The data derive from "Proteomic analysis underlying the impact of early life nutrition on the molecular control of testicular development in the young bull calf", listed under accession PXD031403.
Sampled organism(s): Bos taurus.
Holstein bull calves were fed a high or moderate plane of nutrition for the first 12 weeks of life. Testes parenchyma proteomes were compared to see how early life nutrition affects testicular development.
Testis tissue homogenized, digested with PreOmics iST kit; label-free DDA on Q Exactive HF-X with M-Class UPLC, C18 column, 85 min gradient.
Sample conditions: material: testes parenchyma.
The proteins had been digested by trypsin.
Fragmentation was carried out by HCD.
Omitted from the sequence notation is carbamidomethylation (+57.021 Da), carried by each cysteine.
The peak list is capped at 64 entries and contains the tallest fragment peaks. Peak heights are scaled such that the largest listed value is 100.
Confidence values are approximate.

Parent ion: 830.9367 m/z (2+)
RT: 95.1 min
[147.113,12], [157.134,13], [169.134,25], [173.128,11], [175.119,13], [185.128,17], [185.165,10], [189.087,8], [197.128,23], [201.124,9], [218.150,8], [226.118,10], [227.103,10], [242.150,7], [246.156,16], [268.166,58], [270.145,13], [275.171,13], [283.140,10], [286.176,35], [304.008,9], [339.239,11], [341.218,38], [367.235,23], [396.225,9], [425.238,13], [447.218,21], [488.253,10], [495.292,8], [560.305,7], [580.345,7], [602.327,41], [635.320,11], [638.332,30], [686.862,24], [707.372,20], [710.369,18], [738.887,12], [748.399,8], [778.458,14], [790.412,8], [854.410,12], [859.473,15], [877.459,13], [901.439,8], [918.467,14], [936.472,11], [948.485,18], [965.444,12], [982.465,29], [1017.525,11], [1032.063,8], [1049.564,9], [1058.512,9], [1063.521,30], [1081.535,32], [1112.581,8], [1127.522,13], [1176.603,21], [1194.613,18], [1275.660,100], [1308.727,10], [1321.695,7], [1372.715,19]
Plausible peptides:
1. LAGPQLVQM(ox)FIGDGAK [almost certain, 99%]
Mods: oxidation on M9; Formula: C74H121N19O22S; Precursor error: -4.0 ppm; Explained intensity: 37%; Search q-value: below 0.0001; Order not fixed by the main ion series: L1-A2, P4-Q5, G12-D13
What each peak is:
- y1, 147.113
- a2, 157.134
- b2, 185.128
- y2-NH3, 201.124
- y2, 218.150
- internal-AGP, 226.118
- b3, 242.150
- y3, 275.171
- internal-GPQ, 283.140
- internal-QLV, 341.218
- internal-GPQL, 396.225
- y5, 447.218
- internal-LVQM(ox), 488.253
- y6, 560.305
- b6, 580.345
- y7, 707.372
- y13 2+, 710.369
- y8-CH4SO, 790.412
- y8, 854.410
- y9-CH4SO, 918.467
- y9-NH3, 965.444
- y9, 982.465
- y10-H2O, 1063.521
- y10, 1081.535
- y11-H2O, 1176.603
- y11, 1194.613
Likely interfering peptide: ALTVPELTQQVFDAK, 2+, precursor 830.45. Ions: b3 286.176, y8 936.472, y9 1049.564, y11 1275.660